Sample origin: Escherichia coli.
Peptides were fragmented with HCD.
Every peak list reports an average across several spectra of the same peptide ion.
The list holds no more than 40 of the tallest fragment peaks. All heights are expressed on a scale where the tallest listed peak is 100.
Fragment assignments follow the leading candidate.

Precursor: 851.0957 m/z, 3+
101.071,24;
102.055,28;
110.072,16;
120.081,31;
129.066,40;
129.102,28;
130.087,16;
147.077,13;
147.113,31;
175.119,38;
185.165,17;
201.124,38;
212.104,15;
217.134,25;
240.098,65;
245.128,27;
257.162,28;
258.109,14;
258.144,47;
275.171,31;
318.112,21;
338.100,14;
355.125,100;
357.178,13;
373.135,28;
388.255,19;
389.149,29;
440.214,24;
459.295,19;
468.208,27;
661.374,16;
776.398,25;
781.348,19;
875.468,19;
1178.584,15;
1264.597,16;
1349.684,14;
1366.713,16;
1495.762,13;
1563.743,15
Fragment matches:
y1	147.113
y2	275.171
y3	388.255
y4	459.295
y6	661.374
y7	776.398
y8	875.468
y13	1366.713
y14	1495.762
b2	258.109
b3	373.135
b14	1563.743
y1-18	129.102
y1-17	130.087
y2-17	258.144
y5-17^2	257.162
y11-18	1178.584
y13-17	1349.684
b2-18	240.098
b3-18	355.125
b4-18	468.208
a1	102.055
internal PF-28	217.134
internal PF	245.128
internal DMA	318.112
internal QDL	357.178
internal DMAA	389.149
immonium Q	101.071
immonium F	120.081
Call: EQDLVQPFVEGLADIVDMAAIQK plus a sodium ion in place of a proton (+21.982 Da), site not determined
Reliability: 99%
From protein: Phosphoglucomutase (pgm, P36938)
Protein's organism: Escherichia coli